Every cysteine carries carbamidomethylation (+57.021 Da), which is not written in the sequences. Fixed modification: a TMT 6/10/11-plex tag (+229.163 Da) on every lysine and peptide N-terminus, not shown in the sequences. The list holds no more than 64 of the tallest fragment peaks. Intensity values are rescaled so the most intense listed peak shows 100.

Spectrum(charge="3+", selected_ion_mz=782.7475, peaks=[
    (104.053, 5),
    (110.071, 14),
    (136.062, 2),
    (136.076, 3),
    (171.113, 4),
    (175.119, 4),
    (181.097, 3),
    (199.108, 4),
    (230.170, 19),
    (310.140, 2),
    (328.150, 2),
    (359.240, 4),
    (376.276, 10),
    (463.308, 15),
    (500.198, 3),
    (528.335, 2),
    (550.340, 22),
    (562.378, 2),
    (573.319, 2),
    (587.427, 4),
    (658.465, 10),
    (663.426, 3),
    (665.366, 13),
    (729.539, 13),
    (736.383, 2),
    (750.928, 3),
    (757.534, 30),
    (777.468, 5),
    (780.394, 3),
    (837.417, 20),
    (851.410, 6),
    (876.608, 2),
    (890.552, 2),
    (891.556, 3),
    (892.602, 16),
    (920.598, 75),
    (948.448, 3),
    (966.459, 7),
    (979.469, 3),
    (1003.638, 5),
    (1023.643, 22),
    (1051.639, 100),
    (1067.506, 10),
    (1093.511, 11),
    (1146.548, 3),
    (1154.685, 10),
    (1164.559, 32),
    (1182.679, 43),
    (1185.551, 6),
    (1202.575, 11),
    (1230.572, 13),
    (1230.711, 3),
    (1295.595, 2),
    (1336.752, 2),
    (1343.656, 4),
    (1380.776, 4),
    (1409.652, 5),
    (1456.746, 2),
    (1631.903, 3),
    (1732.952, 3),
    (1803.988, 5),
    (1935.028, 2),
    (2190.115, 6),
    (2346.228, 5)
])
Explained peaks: b5 at 1051.639 | b4 at 920.598 | b6 at 1182.679 | y9 at 1164.559 | b3 at 757.534 | y3 at 550.340 | a5 at 1023.643 | y6 at 837.417 | tag ion at 230.170 | a4 at 892.602 | y2 at 463.308 | a3 at 729.539 | y4 at 665.366 | b2 at 658.465 | y1 at 376.276 | a6 at 1154.685 | y8 at 1067.506 | y7 at 966.459 | M immonium at 104.053 | p at 2346.228 | b1 at 587.427 | b8 at 1380.776 | internal PT at 199.108 | internal AV at 171.113 | y5 at 780.394 | y7-18 at 948.448 | internal PT-18 at 181.097 | internal PTEGD at 500.198 | Y immonium at 136.076 | y9-18 at 1146.548 | y10 at 1295.595 | internal PTE at 328.150 | internal PTE-18 at 310.140
Ranking:
- KAVYMMPTEGDDSSK: very high
PTMs: only the fixed ones
Elemental formula: C93[13C]12H171N20[15N]3O32S2
Calculated mass: 2345.2216 Da
Error: -0.4 ppm
Intensity explained: 78%
Bond coverage: 14 of 14
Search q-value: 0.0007
From protein: Ubiquitin carboxyl-terminal hydrolase 7 (USP7, Q93009)
Position in protein: 240-254
Taxon: Homo sapiens
Order not fixed by the main ion series: none

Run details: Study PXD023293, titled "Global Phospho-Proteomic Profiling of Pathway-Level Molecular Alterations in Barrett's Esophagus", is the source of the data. The sample comes from Homo sapiens. Sample details: material: esophageal biopsy; multiplexed: Barrett's esophagus, paired adjacent normal and non-Barrett's control biopsies. Peptides were generated by digestion with trypsin. Measurements were performed with Q Exactive HF-X as the instrument. Charge deconvolution was applied to those fragments whose charge was readable.